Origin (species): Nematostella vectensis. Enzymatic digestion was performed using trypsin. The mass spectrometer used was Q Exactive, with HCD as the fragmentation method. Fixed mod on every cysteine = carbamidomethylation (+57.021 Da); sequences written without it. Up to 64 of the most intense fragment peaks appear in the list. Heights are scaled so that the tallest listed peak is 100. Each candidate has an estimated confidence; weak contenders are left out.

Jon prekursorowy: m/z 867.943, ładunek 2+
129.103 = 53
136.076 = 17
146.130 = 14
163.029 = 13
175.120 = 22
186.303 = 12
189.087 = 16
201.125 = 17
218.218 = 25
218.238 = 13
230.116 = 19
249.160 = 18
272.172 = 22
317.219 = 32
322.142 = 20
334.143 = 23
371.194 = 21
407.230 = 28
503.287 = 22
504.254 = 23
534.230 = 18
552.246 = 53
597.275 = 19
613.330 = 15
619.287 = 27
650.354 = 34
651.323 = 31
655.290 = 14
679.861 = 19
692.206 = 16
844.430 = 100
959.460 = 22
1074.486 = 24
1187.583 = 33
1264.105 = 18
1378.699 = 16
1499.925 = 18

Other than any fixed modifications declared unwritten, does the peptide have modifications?
Modifications to report: none.

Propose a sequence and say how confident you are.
{"LTGYLLDDPKDNQSR": "confident"}

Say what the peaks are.
175.12 (y_1) | 504.25 (y_4) | 619.29 (y_5) | 844.43 (y_7) | 959.46 (y_8) | 1074.49 (y_9) | 1187.58 (y_10) | 322.14 (internal TGY) | 136.08 (Imm-Y)